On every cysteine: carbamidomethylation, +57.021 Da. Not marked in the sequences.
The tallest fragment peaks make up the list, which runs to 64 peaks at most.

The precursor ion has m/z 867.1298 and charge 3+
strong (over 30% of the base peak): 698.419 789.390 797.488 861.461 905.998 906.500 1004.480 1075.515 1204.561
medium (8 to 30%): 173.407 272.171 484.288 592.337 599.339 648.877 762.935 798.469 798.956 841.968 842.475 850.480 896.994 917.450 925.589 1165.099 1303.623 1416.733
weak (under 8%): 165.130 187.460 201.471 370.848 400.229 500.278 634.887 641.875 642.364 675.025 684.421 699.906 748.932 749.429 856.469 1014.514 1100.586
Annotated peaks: [(272.171, "y2 +PR"), (400.229, "y3 +Q"), (789.390, "y6 +PYE"), (917.450, "y7 +Q"), (1004.480, "y8 +S"), (1075.515, "y9 +A"), (1204.561, "y10 +E"), (1303.623, "y11 +V"), (484.288, "b4"), (698.419, "b6 +TI"), (797.488, "b7 +V"), (925.589, "b8 +K"), (592.337, "b10²⁺ +EE"), (648.877, "b11²⁺ +L"), (762.935, "b13²⁺ +VE"), (841.968, "b15²⁺ +AS"), (905.998, "b16²⁺ +Q"), (1100.586, "b19²⁺ +PYE"), (896.994, "b16-H2O²⁺"), (861.461, "precursor-NH3³⁺"), (842.475, "b15²⁺ isotope"), (906.500, "b16²⁺ isotope")]
Proposed sequence: VRLDTIVKEELVEASQPYEQPR
Reliability: 0.99
Error: +0.9 ppm; Explained intensity: 75%; Bonds covered: 13 of 21; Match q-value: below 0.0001; Observed mass: 2598.368 Da

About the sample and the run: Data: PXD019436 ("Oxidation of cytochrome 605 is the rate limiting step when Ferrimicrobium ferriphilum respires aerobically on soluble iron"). The sample material stems from Ferrimicrobium acidiphilum DSM 19497. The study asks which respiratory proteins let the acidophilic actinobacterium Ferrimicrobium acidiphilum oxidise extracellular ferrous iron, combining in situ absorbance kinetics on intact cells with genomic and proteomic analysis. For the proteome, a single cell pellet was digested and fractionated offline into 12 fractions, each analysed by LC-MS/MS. Sample details: strain: DSM 19497; material: cells. Digestion of the proteins employed trypsin. Instrument: Orbitrap Fusion (fragmentation by HCD).